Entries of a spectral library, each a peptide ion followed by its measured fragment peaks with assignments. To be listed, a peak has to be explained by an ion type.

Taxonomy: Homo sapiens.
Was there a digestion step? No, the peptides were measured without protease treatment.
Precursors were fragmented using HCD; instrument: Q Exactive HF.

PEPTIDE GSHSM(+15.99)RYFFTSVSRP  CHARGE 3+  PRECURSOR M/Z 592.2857
136.0760  0.18 (Imm-Y)
145.0610  0.06 (b2)
254.1253  0.05 (a3)
264.1098  0.16 (b3-H2O)
282.1200  0.21 (b3)
336.6483  0.07 (b6++)
359.2040  0.16 (y3)
369.1517  0.08 (b4)
418.1797  0.13 (b7++)
458.2730  0.16 (y4)
491.7145  0.16 (b8++)
544.2657  0.28 (y13+++)
545.3056  0.52 (y5)
570.9509  0.24 (precursor-CH4SO+++)
586.2786  0.09 (precursor-H2O+++)
646.3528  0.62 (y6)
671.8494  0.19 (y11-CH4SO++)
672.3506  0.19 (y11-CH4SO++ isotope)
703.8488  0.05 (y11++)
704.3497  0.08 (y11++ isotope)
715.3658  1.00 (y12-CH4SO++)
747.3638  0.35 (y12++)
783.8942  0.11 (y13-CH4SO++)
784.3957  0.14 (y13-CH4SO++ isotope)
793.4206  0.30 (y7)
815.8943  0.04 (y13++)
940.4899  0.09 (y8)
1103.5515  0.05 (y9)
Estimated probability: 99%